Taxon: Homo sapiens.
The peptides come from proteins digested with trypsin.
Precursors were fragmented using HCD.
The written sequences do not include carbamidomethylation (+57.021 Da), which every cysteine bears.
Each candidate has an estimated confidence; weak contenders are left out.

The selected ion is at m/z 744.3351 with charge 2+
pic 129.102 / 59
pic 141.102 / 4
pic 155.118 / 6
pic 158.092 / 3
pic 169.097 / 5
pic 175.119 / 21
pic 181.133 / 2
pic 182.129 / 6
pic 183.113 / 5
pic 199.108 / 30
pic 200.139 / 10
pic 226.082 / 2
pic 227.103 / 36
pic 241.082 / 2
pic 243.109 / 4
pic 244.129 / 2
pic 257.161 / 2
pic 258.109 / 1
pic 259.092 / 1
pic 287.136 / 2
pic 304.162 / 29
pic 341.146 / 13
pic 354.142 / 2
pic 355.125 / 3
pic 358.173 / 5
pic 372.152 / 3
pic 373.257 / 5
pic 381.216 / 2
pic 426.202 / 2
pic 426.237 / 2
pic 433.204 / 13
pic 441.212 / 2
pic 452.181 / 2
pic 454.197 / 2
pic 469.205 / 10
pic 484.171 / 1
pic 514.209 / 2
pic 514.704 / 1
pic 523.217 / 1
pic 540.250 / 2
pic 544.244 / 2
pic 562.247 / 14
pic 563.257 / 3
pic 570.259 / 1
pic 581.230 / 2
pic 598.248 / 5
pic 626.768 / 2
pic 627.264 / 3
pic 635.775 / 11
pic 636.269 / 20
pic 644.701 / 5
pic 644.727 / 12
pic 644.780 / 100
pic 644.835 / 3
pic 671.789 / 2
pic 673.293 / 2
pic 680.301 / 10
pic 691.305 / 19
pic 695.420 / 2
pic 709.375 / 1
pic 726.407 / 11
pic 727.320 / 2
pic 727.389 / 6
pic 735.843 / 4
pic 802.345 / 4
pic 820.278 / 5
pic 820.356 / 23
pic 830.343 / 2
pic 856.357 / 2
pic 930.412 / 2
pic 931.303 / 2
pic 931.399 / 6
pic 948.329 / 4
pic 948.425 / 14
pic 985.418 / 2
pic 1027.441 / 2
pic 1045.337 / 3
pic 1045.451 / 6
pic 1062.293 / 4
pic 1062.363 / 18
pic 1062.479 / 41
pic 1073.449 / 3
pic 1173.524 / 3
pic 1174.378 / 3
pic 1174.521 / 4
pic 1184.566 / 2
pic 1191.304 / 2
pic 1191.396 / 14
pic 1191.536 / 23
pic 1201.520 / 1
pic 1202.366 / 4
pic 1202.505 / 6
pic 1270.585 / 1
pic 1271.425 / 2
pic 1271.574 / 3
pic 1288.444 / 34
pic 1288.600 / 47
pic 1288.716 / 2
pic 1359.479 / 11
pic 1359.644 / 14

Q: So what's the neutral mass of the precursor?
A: The m/z less the proton mass (1.00728), all multiplied by 2, is 1486.656 Da.

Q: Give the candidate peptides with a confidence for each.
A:
* KAPENQEEEEER	high

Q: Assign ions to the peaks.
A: 304.162 -> y2; 175.119 -> y1; 562.247 -> y4; 433.204 -> y3; 341.146 -> int PEN; 469.205 -> int PENQ; 200.139 -> b2; 182.129 -> b2-H2O; 183.113 -> b2-NH3; 598.248 -> int PENQE; 372.152 -> int ENQ; 158.092 -> y1-NH3; 287.136 -> y2-NH3; 426.237 -> b4; 354.142 -> int ENQ-H2O

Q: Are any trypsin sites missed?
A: 1 (after K1).

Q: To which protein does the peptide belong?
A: Advanced glycosylation end product-specific receptor (AGER, Q15109), residues 374 to 385.

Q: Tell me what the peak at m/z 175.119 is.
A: It is y1 at m/z 175.119: the last residue (R), charge 1+.